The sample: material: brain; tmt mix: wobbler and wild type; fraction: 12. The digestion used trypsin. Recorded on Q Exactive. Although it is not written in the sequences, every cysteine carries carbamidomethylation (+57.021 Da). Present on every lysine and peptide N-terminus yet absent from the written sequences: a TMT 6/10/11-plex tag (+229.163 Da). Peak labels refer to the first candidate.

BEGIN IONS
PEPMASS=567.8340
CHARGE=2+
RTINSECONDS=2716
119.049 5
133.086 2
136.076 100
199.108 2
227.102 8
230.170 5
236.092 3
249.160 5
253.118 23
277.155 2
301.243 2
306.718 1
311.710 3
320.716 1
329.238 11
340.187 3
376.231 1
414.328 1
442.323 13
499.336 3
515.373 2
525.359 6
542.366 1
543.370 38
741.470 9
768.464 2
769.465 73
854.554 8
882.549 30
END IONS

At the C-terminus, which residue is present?
Alanine (A)

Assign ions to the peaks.
253.118 is y2 +YA | 329.238 is b1 +V | 442.323 is b2 +L | 543.370 is b3 +T | 769.465 is b5 +PE | 882.549 is b6 +L | 525.359 is b3-H2O | 301.243 is a1 | 414.328 is a2 | 515.373 is a3 | 741.470 is a5 | 854.554 is a6 | 199.108 is int. TP | 227.102 is int. PE | 249.160 is int. LY-CO | 277.155 is int. LY | 340.187 is int. PEL | 136.076 is Y immonium | 230.170 is intact tag

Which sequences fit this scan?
{"VLTPELYA": "98%"}